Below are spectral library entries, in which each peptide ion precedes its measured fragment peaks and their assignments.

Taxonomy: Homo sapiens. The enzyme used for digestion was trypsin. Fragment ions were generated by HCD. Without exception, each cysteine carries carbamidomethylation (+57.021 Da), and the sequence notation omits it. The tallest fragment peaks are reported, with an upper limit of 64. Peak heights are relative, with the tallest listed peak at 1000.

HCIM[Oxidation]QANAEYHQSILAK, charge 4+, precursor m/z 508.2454
101.07 247 (immonium Q)
102.06 130 (immonium E)
110.07 756 (immonium H)
120.08 148
129.07 36
129.10 1000 (y1-H2O)
130.09 324 (y1-NH3)
136.08 210 (immonium Y)
141.07 72
147.11 310 (y1)
155.08 77
155.09 90
157.10 32
157.13 30
158.09 114 (internal AN-CO)
169.13 66
175.12 126
185.17 33
186.09 152 (internal AN)
192.10 92
197.13 102
200.14 31 (y2-H2O)
201.09 66 (internal AE)
201.12 71 (y2-NH3)
218.15 272 (y2)
233.61 63
256.13 217
266.12 72 (internal HQ)
279.61 209 (b4^2)
288.13 70
297.12 64 (internal NAE-H2O)
298.10 333 (b2)
301.13 103 (internal YH)
302.16 177
311.64 128
315.13 124 (internal NAE)
324.65 148
331.23 41 (y3)
393.17 225 (b3-H2O)
398.73 61 (y7^2)
411.18 484 (b3)
429.19 27 (internal YHQ)
494.22 40 (b4-CH4SO)
516.22 35 (internal YHQS)
531.35 56 (y5)
554.30 27
558.22 291 (b4)
571.84 30
575.24 37
579.32 30
637.84 29
649.39 57
651.35 39
659.40 36 (y6)
686.27 110 (b5)
796.47 38 (y7)
830.35 32
868.41 37
869.40 32
889.47 83
926.40 30
959.53 27 (y8)
988.52 36
1960.47 27
Confidence: high, 99%

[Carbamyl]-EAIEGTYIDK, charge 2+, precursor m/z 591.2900
120.08 182
129.10 72 (y1-H2O)
133.09 269
136.08 62 (immonium Y)
145.06 259 (a1)
145.09 54
147.11 65 (y1)
148.06 43
157.13 70
169.09 40
173.06 840 (b1)
175.12 174
177.11 72
197.13 45
201.09 72
201.12 49
213.15 54
215.14 59 (internal IE-CO)
230.08 80
243.13 42 (internal IE)
244.09 1000 (b2)
244.13 50 (y2-H2O)
246.16 154
258.11 38
260.09 70
262.14 316 (y2)
263.14 288
270.11 50 (internal EGT-H2O)
284.12 47
286.14 47
288.12 58 (internal EGT)
290.15 54
304.13 62
327.17 46
329.18 80 (a3)
355.13 54
357.18 133 (b3)
373.13 56
375.22 240 (y3)
378.13 53
405.17 75
433.17 137
451.18 52 (internal EGTY)
489.29 420
532.27 52
536.28 55
538.29 133 (y4)
572.30 66
575.31 46
617.30 45
639.34 124 (y5)
695.33 169
696.35 636 (y6)
763.35 55
778.47 53
793.35 128
807.39 348 (y7-H2O)
825.40 928 (y7)
827.40 65
836.36 53
843.38 57
938.48 267 (y8)
1007.34 51
1009.52 323 (y9)
Confidence: high, 99%

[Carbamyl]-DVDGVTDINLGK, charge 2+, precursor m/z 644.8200
120.08 146
129.10 80 (y1-H2O)
131.04 28 (a1)
147.11 38 (y1)
159.04 40 (b1)
175.12 44
187.11 95 (y2-NH3)
201.11 29
201.12 116
204.13 93 (y2)
215.10 97
228.13 36
229.12 40
230.11 34 (a2)
248.03 34
258.11 50 (b2)
272.12 126 (internal VDG)
272.17 44
288.20 31
317.22 39 (y3)
325.18 36
327.17 31
330.13 28
342.20 28
373.13 43 (b3)
376.18 46
424.14 38
430.16 193 (b4)
431.26 49 (y4)
444.21 54 (internal TDIN)
468.16 149
486.26 44
512.19 48
513.20 185
535.17 30
544.35 83 (y5)
556.22 515
557.29 43 (y11-NH3^2)
571.24 43
576.66 34
591.34 31
600.24 41
601.25 1000
609.31 49
614.26 36
626.32 42
627.34 268
659.37 87 (y6)
700.37 94
743.37 158
744.37 48
760.42 348 (y7)
799.44 86
824.40 52
842.44 90
859.48 51 (y8)
887.49 44
912.53 30
913.49 50
916.51 145 (y9)
949.90 28
1031.54 177 (y10)
1060.59 49
1190.64 31
Confidence: high, 99%